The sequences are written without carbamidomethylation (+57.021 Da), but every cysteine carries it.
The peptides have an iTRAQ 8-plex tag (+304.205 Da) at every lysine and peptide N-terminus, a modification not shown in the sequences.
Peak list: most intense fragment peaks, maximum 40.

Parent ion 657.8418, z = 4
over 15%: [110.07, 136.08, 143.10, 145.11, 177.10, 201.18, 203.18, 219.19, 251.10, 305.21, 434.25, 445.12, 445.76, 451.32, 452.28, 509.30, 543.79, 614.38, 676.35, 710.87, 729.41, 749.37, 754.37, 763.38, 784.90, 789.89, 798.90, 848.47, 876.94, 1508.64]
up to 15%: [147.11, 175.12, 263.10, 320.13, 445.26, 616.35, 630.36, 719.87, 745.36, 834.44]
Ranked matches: {"FGVQSERQDSSAVGFDYK": 0.99}
Error: -2.3 ppm | Bond coverage: 10 of 17 | From protein: Src substrate cortactin (Cttn, D3ZGE6) | Precursor neutral mass: 2627.338 Da
Identified fragments: 451.32 is y1, 614.38 is y2, 729.41 is y3, 452.28 is b1, 509.30 is b2, 676.35 is b9++, 719.87 is b10++, 763.38 is b11++, 798.90 is b12++, 876.94 is b14++, 543.79 is y7-NH3++, 710.87 is b10-H2O++, 754.37 is b11-H2O++, 789.89 is b12-H2O++, 263.10 is int(FD), 320.13 is int(GFD), 136.08 is Y immonium, 305.21 is whole tag

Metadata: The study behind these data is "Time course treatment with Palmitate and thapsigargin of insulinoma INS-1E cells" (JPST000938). Sample from Rattus rattus. Rat INS-1E insulinoma cells were treated with palmitate or thapsigargin over a time course (0, 4, 16, 24 h) in biological duplicate, each set labelled with iTRAQ 8-plex. The study maps the beta-cell proteome response to lipotoxicity and ER stress. The sample: material: INS-1E insulinoma cells; strain: INS-1E. Proteolysis was carried out with trypsin. Note that the data were acquired on LTQ Orbitrap Velos with HCD fragmentation.